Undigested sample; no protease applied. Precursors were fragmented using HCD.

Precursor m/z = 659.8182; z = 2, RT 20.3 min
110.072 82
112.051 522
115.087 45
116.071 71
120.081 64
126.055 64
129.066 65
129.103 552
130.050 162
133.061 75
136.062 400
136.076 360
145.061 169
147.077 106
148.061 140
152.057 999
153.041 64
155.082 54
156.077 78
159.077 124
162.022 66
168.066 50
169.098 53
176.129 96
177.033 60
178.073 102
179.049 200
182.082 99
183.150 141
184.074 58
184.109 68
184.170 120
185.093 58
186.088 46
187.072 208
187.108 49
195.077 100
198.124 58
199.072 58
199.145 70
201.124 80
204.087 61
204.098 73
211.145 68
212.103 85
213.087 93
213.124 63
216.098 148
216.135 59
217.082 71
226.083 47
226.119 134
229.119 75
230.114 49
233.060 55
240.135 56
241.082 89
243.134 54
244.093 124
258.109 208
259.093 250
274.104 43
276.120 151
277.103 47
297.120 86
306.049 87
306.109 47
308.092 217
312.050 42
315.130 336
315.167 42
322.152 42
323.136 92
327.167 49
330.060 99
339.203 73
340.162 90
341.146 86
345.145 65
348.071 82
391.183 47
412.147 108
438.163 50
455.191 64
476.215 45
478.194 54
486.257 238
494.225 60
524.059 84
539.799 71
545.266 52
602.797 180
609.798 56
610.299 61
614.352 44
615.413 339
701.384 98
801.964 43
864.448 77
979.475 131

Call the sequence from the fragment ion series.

Precursor: m/z 659.8182; charge: 2+; neutral mass: 1317.622 Da.

From the C-terminus, the y series, with water plus one proton (19.018) as its origin:
y1 148.061: +129.043 = E
y2 276.120: +128.059 = Q
y4 486.257: +210.137 = tentatively L/I + P, order unknown
y5 614.352: +128.095 = K
y6 701.384: +87.032 = S
y7 864.448: +163.064 = Y
y8 979.475: +115.027 = D
Step from the final y ion to the whole peptide (MH+): 339.15 = an unresolved gap

The b series goes from the N-terminus, and its starting value is a proton (1.007):
b2 212.103: +211.096 = tentatively N + P, order unknown
b3 340.162: +128.059 = Q
b4 455.191: +115.029 = D

What the steps support is {211.096}QDYSK{210.137}QE; they leave the rest open.

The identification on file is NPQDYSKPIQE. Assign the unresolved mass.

NP accounts for the 211.096 gap (calc. 211.096).
PI accounts for the 210.137 gap (calc. 210.137).
Calculated mass 1317.620 Da; observed 1317.622 Da.

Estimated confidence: 0.99
Explained peaks: {"imm(Y)": 136.076, "y2-NH3": 259.093, "y4": 486.257, "y2-H2O": 258.109, "y10(2+)": 602.797, "y1-H2O": 130.050, "y2": 276.120, "y1": 148.061, "y8": 979.475, "b2-NH3": 195.077, "y6": 701.384, "b3-NH3": 323.136, "b3": 340.162, "PQD internal": 341.146, "b2": 212.103, "y7": 864.448, "PIQ internal": 339.203, "a2": 184.109, "b4": 455.191, "DYSK internal": 494.225, "y9-H2O(2+)": 545.266, "b4-NH3": 438.163, "y5": 614.352, "b3-H2O": 322.152}